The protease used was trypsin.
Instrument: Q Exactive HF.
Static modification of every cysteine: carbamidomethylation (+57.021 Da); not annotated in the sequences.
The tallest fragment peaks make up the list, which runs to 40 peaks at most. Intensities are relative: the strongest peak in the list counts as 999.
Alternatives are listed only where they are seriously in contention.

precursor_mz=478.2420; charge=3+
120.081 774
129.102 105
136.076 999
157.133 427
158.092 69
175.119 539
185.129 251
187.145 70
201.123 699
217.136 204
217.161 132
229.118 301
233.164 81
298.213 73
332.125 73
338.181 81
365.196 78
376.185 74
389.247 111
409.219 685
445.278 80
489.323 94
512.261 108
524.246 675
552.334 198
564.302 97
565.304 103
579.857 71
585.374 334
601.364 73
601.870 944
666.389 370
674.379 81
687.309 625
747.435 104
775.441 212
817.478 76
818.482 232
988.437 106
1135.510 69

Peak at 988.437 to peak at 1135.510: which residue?
Gap: 147.073 | Match: phenylalanine (F) | Residue mass: 147.068

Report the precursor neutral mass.
(m/z − 1.00728) × 3 = 1431.704 Da.

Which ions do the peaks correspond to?
120.081 (imm F) | 136.076 (imm Y) | 157.133 (a2) | 158.092 (y1-NH3) | 175.119 (y1) | 185.129 (b2) | 298.213 (b3) | 338.181 (y2) | 376.185 (internal IFD) | 409.219 (y3) | 445.278 (b4) | 524.246 (y4) | 687.309 (y5) | 988.437 (y8) | 1135.510 (y9)

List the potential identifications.
ALIFDSVYDAYR
Probability correct: 0.99

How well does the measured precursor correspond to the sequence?
The m/z should be 478.2418 in theory, so the error is +0.5 ppm.

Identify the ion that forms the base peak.
The m/z 136.076 peak is imm Y, meaning the immonium ion of tyrosine.